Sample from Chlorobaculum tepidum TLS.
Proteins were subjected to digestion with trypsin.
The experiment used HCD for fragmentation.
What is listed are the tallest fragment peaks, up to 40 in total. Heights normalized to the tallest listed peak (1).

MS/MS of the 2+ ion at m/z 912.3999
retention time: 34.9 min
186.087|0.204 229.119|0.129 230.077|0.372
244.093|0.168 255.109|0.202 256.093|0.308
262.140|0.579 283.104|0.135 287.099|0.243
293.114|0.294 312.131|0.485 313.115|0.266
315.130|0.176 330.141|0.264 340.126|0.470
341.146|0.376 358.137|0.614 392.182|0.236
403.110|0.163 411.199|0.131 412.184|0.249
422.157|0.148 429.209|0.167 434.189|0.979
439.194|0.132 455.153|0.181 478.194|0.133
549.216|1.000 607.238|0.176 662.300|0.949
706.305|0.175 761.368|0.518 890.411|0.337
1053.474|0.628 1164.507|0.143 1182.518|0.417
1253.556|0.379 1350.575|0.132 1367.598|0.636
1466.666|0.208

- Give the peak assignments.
  262.14	y2+ +DK
434.19	y4+ +GD
549.22	y5+ +D
662.30	y6+ +I
761.37	y7+ +V
890.41	y8+ +E
1053.47	y9+ +Y
1182.52	y10+ +E
1253.56	y11+ +A
1367.60	y12+ +N
1466.67	y13+ +V
230.08	b3+ +GGD
287.10	b4+ +G
358.14	b5+ +A
1164.51	y10-H2O+
1350.58	y12-NH3+
340.13	b5-H2O+
439.19	b6-H2O+
330.14	a5+
186.09	NA internal
229.12	EV internal
244.09	DGA internal
293.11	EY internal
315.13	NAE internal
392.18	YEV internal
403.11	DGDD internal
422.16	EYE internal
478.19	NAEY internal

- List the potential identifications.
  GGDGAVNAEYEVIDGDDK
Certainty: 0.99

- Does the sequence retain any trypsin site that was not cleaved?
  The peptide contains none.

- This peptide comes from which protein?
  Chaperone protein DnaK (dnaK, Q8KEP3), residues 616 to 633.

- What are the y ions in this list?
  y2, y4, y5, y6, y7, y8, y9, y10, y11, y12 and y13.

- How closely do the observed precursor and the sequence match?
  Computed m/z 912.4001, giving -0.3 ppm error.